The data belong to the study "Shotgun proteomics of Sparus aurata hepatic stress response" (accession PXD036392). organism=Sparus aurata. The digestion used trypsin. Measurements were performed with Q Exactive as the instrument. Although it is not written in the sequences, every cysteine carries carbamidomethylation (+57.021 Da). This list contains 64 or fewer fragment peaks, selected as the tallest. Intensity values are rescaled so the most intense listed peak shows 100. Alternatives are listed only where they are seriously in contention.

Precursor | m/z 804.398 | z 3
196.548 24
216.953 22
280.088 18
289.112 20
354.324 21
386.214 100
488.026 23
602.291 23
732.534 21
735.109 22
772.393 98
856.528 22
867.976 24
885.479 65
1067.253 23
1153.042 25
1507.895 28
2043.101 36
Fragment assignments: 386.214 y3 | 602.291 y5 | 772.393 y7 | 885.479 y8
Top candidate: QLGWTMTSFFNNVIGITDPNR - 0.60